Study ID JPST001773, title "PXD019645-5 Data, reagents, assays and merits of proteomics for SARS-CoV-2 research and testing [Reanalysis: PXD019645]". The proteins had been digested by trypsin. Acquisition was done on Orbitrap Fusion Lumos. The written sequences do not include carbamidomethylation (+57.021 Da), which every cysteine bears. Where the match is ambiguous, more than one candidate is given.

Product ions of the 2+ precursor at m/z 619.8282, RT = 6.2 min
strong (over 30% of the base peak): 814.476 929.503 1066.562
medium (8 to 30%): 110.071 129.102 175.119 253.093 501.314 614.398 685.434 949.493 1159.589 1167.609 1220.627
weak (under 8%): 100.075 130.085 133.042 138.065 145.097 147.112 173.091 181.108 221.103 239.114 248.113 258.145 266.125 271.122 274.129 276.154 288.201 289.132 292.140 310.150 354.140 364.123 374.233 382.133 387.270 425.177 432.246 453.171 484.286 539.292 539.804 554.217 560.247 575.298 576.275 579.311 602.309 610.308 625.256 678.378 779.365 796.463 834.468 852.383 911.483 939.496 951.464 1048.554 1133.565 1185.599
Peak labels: y1 +R at 175.119 | y2 +L at 288.201 | y3 +V at 387.270 | y4 +N at 501.314 | y5 +I at 614.398 | y6 +A at 685.434 | y7 +E at 814.476 | y8 +D at 929.503 | y9 +H at 1066.562 | y10 +T at 1167.609 | b2 +AT at 173.091 | b3 +H at 310.150 | b4 +D at 425.177 | b5 +E at 554.217 | b6 +A at 625.256 | b8 +IN at 852.383 | y4-NH3 at 484.286 | y7-H2O at 796.463 | y9-H2O at 1048.554 | y10-H2O^2+ at 575.298 | b3-H2O at 292.140 | a2 at 145.097 | internal TH-H2O at 221.103 | internal TH at 239.114 | internal HD at 253.093 | internal THD at 354.140 | internal HDE-H2O at 364.123 | internal HDE at 382.133 | internal HDEA at 453.171 | immonium H at 110.071
Proposed peptides:
1. ATHDEAINVLR [99%]
Precursor mass error: +0.3 ppm
Bond coverage: 10 of 10
Observed mass: 1237.642 Da
Residues whose order the peaks leave open: none